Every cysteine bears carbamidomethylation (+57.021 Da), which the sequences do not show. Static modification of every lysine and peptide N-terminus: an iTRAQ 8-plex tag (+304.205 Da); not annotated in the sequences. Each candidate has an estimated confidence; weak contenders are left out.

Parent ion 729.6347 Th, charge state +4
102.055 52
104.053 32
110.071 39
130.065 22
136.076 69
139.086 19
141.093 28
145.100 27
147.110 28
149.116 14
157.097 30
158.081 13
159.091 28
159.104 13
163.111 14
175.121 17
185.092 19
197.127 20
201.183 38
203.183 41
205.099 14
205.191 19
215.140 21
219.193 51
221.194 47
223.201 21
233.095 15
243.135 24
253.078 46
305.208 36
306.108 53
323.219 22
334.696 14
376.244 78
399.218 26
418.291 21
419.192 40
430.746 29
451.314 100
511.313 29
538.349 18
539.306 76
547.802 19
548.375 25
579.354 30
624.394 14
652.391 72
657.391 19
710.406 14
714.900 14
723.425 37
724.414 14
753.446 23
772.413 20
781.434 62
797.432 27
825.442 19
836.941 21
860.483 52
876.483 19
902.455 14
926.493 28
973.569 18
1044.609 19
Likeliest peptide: AYIEITTM(ox)EDDGVLAIHANSK (confidence 99%)
PTMs: oxidation on M8
Elemental formula: C113[13C]14H207N31[15N]2O42S
Calculated mass: 2914.5207 Da
Mass error: -3.8 ppm
Matched intensity: 53%
Bond coverage: 15 of 20
Observed mass: 2914.510 Da
Peak assignments: E immonium (102.06); M immonium (104.05); H immonium (110.07); Y immonium (136.08); internal GV (157.10); internal IT-H2O (197.13); internal IT (215.14); internal IE (243.14); tag ion (305.21); b1 (376.24); y5(2+) (430.75); y1 (451.31); a2 (511.31); y2 (538.35); b2 (539.31); y8(2+) (579.35); a3 (624.39); b3 (652.39); y10(2+) (657.39); y11(2+) (714.90); y4 (723.43); y12(2+) (772.41); b4 (781.43); y13(2+) (836.94); y5 (860.48); y6 (973.57); y7 (1044.61)

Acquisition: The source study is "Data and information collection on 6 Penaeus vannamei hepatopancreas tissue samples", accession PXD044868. The sample was taken from Penaeus vannamei. Recorded for this sample: material: hepatopancreas; treatment: white spot syndrome virus infection; time: 12 h post infection. Digestion was done with trypsin. Spectra from Q Exactive HF.